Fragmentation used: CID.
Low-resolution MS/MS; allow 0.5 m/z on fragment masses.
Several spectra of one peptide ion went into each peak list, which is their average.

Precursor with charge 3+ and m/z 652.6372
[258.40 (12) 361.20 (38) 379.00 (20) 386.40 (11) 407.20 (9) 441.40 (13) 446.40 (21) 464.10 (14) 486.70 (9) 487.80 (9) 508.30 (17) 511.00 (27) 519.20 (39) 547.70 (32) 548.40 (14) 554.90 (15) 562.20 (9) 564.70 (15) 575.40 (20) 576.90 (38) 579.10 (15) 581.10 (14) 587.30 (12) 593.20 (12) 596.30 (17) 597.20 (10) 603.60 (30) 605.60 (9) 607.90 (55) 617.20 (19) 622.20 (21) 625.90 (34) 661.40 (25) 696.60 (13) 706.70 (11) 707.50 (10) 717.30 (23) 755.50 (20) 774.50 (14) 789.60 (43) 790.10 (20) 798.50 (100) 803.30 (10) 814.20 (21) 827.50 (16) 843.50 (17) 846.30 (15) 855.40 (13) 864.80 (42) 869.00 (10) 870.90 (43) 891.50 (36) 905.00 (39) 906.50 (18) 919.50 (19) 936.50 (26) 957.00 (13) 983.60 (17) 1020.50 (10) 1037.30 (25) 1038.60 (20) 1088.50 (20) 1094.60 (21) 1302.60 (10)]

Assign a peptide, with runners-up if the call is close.
HIQEQPWTM(+15.99)QNWWR
Assignment confidence: confident

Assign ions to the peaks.
361.20 y2, 508.30 b4, 511.00 b8²⁺, 519.20 y7²⁺, 575.40 b9-H2O²⁺, 661.40 y4, 696.60 b11-H2O²⁺, 789.60 y11²⁺ or y5, 798.50 b12²⁺, 891.50 b13²⁺, 919.50 b7, 936.50 y6, 1020.50 b8

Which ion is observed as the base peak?
Assignment for m/z 798.50: b12²⁺, i.e. the first 12 residues (HIQEQPWTMQNW), charge 2+.